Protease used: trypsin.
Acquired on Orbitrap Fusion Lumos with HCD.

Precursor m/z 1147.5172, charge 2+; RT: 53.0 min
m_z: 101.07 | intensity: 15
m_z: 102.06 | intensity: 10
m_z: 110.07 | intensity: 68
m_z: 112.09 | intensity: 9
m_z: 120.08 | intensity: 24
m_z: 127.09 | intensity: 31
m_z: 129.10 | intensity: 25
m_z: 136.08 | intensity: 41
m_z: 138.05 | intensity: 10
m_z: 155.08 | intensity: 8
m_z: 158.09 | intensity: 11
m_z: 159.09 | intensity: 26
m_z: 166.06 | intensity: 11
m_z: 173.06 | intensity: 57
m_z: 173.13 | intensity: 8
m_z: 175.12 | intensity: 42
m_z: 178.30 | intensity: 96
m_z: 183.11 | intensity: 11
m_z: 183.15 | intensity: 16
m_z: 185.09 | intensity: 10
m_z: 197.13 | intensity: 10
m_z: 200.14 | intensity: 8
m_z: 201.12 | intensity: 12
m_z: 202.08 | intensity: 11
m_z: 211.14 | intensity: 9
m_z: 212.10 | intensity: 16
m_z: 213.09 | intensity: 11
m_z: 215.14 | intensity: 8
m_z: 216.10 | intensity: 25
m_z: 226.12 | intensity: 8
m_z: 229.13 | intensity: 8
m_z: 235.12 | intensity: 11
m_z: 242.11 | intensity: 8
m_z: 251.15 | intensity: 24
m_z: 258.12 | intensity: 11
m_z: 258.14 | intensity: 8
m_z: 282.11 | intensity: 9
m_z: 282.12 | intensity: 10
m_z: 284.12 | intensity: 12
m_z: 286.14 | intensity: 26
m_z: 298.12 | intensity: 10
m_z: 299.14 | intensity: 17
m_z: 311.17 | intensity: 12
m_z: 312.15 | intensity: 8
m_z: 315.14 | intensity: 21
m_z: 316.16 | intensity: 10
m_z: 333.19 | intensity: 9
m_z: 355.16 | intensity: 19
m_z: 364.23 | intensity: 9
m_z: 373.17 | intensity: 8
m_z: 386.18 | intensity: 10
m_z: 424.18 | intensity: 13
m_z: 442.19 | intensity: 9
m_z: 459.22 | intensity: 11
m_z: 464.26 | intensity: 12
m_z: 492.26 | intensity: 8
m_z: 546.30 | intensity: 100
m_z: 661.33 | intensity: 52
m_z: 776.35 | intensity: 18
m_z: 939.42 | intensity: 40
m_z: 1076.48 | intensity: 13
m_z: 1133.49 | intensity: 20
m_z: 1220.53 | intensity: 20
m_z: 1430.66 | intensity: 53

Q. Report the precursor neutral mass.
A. Mass (neutral) 2293.020 Da, computed as (m/z − 1.00728) × 2.

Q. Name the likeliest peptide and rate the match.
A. (carb)-ELSQTFDPLSGHYDDGGVSAR
Confidence: high

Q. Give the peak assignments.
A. 175.12 is y1 +R; 333.19 is y3 +SA; 546.30 is y6 +GGV; 661.33 is y7 +D; 776.35 is y8 +D; 939.42 is y9 +Y; 1076.48 is y10 +H; 1133.49 is y11 +G; 1220.53 is y12 +S; 1430.66 is y14 +PL; 173.06 is b1 +(carb)-E; 286.14 is b2 +L; 373.17 is b3 +S; 158.09 is y1-NH3; 229.13 is y2-NH3; 316.16 is y3-NH3; 355.16 is b3-H2O; 258.14 is a2; 173.13 is int. LS-CO; 183.11 is int. LS-H2O; 183.15 is int. PL-CO; 185.09 is int. DP-CO; 201.12 is int. LS; 211.14 is int. PL; 213.09 is int. DP; 216.10 is int. SQ; 282.12 is int. SGH; 492.26 is int. PLSGH; 101.07 is imm(Q); 102.06 is imm(E); 110.07 is imm(H); 112.09 is imm(R-NH3); 120.08 is imm(F); 136.08 is imm(Y)

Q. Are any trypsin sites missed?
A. There are none.

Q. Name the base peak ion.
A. Ion: y6. m/z: 546.30. Corresponds to the last 6 residues (GGVSAR), charge 1+.

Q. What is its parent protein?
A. Hemocyanin subunit 1 (A0A0U1ZVT9), residues 56 to 76; it is shared, with other genes numbering 1.